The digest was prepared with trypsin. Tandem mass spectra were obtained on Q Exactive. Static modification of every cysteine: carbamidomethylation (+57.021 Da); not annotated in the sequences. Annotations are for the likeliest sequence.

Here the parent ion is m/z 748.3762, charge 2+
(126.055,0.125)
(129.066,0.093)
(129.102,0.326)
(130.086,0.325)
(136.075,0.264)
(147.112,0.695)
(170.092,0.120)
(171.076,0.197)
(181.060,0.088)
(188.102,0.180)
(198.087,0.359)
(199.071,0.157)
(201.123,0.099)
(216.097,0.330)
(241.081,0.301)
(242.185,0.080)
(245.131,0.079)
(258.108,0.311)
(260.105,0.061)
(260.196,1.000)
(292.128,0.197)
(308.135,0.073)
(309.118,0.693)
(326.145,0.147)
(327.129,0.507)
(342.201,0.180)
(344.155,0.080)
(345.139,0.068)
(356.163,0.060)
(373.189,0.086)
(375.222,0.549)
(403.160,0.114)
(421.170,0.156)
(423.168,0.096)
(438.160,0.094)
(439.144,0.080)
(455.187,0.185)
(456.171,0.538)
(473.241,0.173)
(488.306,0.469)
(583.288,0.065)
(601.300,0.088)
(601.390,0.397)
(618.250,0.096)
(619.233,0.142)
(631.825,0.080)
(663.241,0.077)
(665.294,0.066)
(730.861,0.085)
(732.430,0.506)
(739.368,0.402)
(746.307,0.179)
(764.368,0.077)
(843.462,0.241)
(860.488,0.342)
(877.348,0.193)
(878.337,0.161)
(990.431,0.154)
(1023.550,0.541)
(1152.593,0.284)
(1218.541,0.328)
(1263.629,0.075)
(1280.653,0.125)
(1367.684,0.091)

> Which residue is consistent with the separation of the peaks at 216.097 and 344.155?
They sit 128.058 apart, and that matches glutamine (Q) (residue mass 128.059).

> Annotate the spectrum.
{"129.102": "y1-H2O", "130.086": "y1-NH3", "136.075": "imm(Y)", "147.112": "y1", "188.102": "a2", "198.087": "b2-H2O", "199.071": "b2-NH3", "216.097": "b2", "242.185": "y2-H2O", "245.131": "int ML", "258.108": "int QE", "260.105": "int QM", "260.196": "y2", "292.128": "int YQ", "326.145": "b3-H2O", "327.129": "b3-NH3", "342.201": "int LLD", "344.155": "b3", "345.139": "int SQE", "373.189": "int QML", "375.222": "y3", "403.160": "int QEY-H2O", "421.170": "int QEY", "423.168": "int YQM", "455.187": "b4-H2O", "456.171": "b4-NH3", "473.241": "int MLLD", "488.306": "y4", "601.390": "y5", "618.250": "b5-H2O", "619.233": "b5-NH3", "631.825": "y10-H2O++", "732.430": "y6", "739.368": "p-H2O++", "746.307": "b6-H2O", "843.462": "y7-NH3", "860.488": "y7", "877.348": "b7-H2O", "878.337": "b7-NH3", "990.431": "b8-H2O", "1023.550": "y8", "1152.593": "y9", "1218.541": "b10-H2O", "1263.629": "y10-NH3", "1280.653": "y10", "1367.684": "y11"}

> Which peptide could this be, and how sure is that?
QSQEYQMLLDIK
Confidence: 0.99